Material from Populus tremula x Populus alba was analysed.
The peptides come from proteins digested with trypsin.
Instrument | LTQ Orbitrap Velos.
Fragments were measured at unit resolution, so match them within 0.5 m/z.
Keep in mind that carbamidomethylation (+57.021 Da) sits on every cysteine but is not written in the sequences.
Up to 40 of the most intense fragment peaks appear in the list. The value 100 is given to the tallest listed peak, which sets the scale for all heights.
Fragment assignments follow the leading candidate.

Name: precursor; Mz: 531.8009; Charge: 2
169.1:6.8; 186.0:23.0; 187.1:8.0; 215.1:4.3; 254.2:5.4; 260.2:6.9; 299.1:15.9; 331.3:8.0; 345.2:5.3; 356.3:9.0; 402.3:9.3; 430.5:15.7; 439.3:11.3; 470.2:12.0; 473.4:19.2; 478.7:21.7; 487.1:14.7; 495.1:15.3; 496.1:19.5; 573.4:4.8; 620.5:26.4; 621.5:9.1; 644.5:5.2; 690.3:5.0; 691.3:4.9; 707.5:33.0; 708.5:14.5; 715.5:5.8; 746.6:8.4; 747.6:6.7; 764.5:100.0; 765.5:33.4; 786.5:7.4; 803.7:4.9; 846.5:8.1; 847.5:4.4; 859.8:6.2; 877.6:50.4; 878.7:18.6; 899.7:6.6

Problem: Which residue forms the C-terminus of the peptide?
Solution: K (lysine).

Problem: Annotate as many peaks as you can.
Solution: 260.2 = y2+ +LK | 331.3 = y3+ +A | 402.3 = y4+ +A | 473.4 = y5+ +A | 620.5 = y6+ +F | 707.5 = y7+ +S | 764.5 = y8+ +G | 877.6 = y9+ +L | 439.3 = y9++ | 186.0 = b2+ +AN | 299.1 = b3+ +L | 356.3 = b4+ +G | 803.7 = b9+ | 345.2 = y7-H2O++ | 746.6 = y8-H2O+ | 430.5 = y9-H2O++ | 169.1 = b2-NH3+ | 573.4 = b6-NH3+ | 644.5 = b7-NH3+ | 715.5 = b8-NH3+ | 786.5 = b9-NH3+ | 621.5 = y6+ iso1 | 708.5 = y7+ iso1 | 765.5 = y8+ iso1 | 878.7 = y9+ iso1

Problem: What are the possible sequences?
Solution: ANLGSFAAALK [99%]

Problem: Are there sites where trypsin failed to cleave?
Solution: Missed sites: 0.

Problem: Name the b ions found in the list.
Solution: b2, b3, b4 and b9.